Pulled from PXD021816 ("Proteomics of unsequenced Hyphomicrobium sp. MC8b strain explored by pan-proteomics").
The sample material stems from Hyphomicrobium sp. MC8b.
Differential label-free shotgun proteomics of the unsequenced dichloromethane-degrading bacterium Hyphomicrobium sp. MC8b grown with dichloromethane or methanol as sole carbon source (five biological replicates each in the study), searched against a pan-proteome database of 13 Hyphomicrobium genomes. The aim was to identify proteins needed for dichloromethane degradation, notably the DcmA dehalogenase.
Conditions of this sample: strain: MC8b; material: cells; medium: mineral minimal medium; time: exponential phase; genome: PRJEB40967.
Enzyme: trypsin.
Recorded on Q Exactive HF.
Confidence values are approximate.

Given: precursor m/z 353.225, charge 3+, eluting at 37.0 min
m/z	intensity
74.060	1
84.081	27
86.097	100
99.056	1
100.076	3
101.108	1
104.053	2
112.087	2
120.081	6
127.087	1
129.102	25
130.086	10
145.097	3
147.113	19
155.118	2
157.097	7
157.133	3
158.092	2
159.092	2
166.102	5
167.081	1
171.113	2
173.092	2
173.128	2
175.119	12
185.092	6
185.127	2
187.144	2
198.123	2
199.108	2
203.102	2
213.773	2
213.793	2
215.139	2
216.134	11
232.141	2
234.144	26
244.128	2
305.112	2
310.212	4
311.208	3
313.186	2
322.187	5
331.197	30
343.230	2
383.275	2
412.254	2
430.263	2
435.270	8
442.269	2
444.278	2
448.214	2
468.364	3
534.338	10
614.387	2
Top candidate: SKLTLAIPSK [99%]
PTMs: none | Formula: C48H88N12O14 | Calculated mass: 1056.6543 Da | Explained intensity: 77% | Backbone bonds with an ion: 6 of 9 | From protein: ATP phosphoribosyltransferase (SAMN04488557_2582, A0A1I7NLE0) | Location: 2-11 | Order not fixed by the main ion series: S1-K2, L3-T4, L5-A6
Identified fragments: 74.06 y(1)++, 84.08 K-NH3 immonium, 86.10 L/I immonium, 101.11 K immonium, 129.10 y(1)-H2O, 130.09 y(1)-NH3, 147.11 y(1), 157.10 y(3)-H2O++, 157.13 int(LA-CO), 166.10 y(3)++, 167.08 int(PS-H2O), 185.09 int(PS), 185.13 int(LA), 187.14 int(LT-CO), 198.12 b(2)-H2O, 199.11 b(2)-NH3, 215.14 int(LT), 216.13 b(2), 234.14 y(2), 311.21 b(3)-H2O, 313.19 y(3)-H2O, 331.20 y(3), 412.25 b(4)-H2O, 430.26 b(4), 444.28 y(4), 614.39 b(6)